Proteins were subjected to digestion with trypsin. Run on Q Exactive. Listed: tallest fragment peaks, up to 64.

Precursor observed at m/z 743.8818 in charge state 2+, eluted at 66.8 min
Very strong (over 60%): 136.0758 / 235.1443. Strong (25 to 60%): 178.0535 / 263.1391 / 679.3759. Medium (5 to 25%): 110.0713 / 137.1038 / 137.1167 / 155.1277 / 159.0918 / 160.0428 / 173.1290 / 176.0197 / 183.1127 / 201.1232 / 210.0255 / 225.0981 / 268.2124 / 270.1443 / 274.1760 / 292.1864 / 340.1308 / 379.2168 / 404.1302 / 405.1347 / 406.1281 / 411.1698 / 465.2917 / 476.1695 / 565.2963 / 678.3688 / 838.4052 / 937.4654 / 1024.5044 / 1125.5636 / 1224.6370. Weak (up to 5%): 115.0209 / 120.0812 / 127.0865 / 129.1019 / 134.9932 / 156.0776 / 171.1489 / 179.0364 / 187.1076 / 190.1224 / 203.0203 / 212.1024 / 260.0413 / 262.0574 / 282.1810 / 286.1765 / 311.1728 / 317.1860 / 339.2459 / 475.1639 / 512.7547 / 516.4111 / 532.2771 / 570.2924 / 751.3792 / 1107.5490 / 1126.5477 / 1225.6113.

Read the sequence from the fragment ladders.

Taking the precursor at m/z 743.8818 with its charge of 2+, we get a neutral mass of 1485.749 Da.

y-ion ladder, read starting at the C-terminus, from H2O plus a proton (19.018):
y1 155.1277: +136.1099 = K(+8.01)
y2 292.1864: +137.0587 = H
y3 379.2168: +87.0304 = S
y4 565.2963: +186.0795 = W
y5 751.3792: +186.0829 = W
y6 838.4052: +87.0260 = S
y7 937.4654: +99.0602 = V
y8 1024.5044: +87.0390 = S
y9 1125.5636: +101.0592 = T
y10 1224.6370: +99.0734 = V
What is left from the last y ion to MH+: 262.12 = tentatively V + Y, order unknown

That gives <gap 262.12>VTSVSWWSHK[+8.0142]; these steps do not settle the rest.

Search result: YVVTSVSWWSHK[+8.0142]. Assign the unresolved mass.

The gap of 262.12 is YV, calculated 262.132.
Total: 1485.750 Da calculated, 1485.749 Da from the precursor.

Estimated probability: 0.99
What each peak is: 110.0713: H immonium | 136.0758: Y immonium | 137.1167: y(1)-H2O | 155.1277: y(1) | 159.0918: W immonium | 173.1290: int VT-CO | 183.1127: int VT-H2O | 187.1076: int SV | 201.1232: int VT | 225.0981: int SH | 235.1443: a(2) | 263.1391: b(2) | 274.1760: y(2)-H2O | 292.1864: y(2) | 379.2168: y(3) | 512.7547: y(8) 2+ | 532.2771: b(5)-H2O | 565.2963: y(4) | 751.3792: y(5) | 838.4052: y(6) | 937.4654: y(7) | 1024.5044: y(8) | 1107.5490: y(9)-H2O | 1125.5636: y(9) | 1224.6370: y(10)